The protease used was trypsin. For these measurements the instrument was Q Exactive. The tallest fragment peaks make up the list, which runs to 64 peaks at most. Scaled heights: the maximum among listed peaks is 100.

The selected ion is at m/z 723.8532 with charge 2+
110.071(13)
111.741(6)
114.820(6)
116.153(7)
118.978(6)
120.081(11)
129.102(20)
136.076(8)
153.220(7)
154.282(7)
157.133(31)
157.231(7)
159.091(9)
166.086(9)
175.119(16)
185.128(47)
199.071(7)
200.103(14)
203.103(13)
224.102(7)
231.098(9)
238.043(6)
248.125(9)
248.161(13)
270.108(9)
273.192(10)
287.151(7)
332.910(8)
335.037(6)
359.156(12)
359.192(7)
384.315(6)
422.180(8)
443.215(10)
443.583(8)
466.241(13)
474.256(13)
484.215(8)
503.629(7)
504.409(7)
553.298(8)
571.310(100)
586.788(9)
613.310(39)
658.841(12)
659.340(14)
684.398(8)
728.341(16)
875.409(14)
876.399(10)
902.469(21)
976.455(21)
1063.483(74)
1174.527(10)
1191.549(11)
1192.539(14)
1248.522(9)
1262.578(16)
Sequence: LAAQSTFDFYQR (confident)
Elemental formula: C66H95N17O20
Theoretical neutral mass: 1445.6939 Da
Bonds covered: 9 of 11
Neutral mass: 1445.692 Da
Residues the ladder does not order: L1-A2, Y10-Q11
Explained peaks:
120.081,imm(F)
136.076,imm(Y)
157.133,a2
175.119,y1
185.128,b2
466.241,y3
613.310,y4
728.341,y5
875.409,y6
976.455,y7
1063.483,y8
1174.527,y9-NH3
1191.549,y9
1262.578,y10